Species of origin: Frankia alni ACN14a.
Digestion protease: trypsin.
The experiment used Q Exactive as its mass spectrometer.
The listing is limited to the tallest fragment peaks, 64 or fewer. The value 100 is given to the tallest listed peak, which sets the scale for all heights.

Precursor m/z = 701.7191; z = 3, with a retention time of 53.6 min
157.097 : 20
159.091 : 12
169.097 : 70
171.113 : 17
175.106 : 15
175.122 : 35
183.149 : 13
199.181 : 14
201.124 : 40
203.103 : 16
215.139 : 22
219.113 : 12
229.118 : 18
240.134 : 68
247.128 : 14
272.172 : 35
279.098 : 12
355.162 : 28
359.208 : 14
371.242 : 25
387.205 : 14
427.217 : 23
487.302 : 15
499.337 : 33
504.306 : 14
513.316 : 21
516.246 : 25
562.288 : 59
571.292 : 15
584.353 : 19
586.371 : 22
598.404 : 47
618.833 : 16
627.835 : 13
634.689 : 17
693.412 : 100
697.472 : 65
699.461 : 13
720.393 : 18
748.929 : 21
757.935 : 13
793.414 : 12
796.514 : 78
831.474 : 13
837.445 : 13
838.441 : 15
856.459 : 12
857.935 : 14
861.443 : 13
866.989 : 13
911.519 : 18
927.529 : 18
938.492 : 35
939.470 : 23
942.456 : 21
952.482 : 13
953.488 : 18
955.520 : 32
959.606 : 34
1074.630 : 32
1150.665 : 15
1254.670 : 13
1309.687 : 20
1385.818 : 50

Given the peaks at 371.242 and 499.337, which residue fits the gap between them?
The gap comes to 128.095. The residue that fits is lysine (K), residue mass 128.095.

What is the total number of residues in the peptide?
19 residues.

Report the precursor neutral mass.
By the relation M = (m/z − 1.00728) × 3, M is 2102.135 Da.

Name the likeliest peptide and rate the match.
TTPAAFEPTLDYVVVKVPR
Estimated probability: 99%
Alternatives: none

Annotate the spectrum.
a2 at 175.106, y1 at 175.122, b2 at 203.103, internal PAA at 240.134, y2 at 272.172, y3 at 371.242, internal PAAF at 387.205, internal PTLD at 427.217, y4 at 499.337, internal PAAFE at 516.246, b6-18 at 571.292, y5 at 598.404, y12^2 at 693.412, y6 at 697.472, y13-18^2 at 748.929, y13^2 at 757.935, y14^2 at 831.474, y15^2 at 866.989, y8 at 959.606, y9 at 1074.630, y12 at 1385.818

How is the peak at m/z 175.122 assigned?
You are looking at y1 at m/z 175.122, which corresponds to the last residue (R), charge 1+.

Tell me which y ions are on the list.
y1, y2, y3, y4, y5, y6, y8, y9, y12, y13, y14 and y15.

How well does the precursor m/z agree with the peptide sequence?
The error is -2.7 ppm, given a calculated m/z of 701.7210.

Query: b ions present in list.
b2.